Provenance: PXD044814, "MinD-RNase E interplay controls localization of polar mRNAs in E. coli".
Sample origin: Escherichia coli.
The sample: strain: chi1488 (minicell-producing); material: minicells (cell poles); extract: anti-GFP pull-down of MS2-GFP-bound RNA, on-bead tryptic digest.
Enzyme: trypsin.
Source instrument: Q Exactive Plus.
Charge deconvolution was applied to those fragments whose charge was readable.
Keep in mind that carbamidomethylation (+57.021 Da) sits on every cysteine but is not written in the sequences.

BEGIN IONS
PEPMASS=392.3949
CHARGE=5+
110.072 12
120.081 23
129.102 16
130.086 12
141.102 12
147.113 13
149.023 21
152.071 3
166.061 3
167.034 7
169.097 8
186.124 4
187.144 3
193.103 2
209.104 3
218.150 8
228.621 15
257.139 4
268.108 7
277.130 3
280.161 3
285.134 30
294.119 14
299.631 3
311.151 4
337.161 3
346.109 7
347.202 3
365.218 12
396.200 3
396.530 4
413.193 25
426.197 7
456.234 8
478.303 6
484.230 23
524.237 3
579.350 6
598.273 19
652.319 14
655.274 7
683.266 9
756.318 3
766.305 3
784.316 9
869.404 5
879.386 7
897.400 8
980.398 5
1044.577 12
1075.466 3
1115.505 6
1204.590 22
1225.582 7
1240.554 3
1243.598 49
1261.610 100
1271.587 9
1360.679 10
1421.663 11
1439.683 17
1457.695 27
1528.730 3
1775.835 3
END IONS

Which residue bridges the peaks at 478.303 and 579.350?
Difference 101.047, in line with threonine (T) (residue mass 101.048).

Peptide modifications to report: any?
Modifications to report: none.

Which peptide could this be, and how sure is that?
1. FHAGANVGCGRDHTLFAK (prob. 99%)

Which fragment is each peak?
mz,ion
110.072,Imm-H
120.081,Imm-F
129.102,y1-18
130.086,y1-17
147.113,y1
209.104,HA internal
218.150,y2
257.139,a2
285.134,b2
337.161,HAGA internal
365.218,y3
413.193,b4
456.234,a5
478.303,y4
484.230,b5
579.350,y5
598.273,b6
1204.590,y10
1243.598,y11-18
1261.610,y11
1360.679,y12
1457.695,y13-17
1528.730,y14-17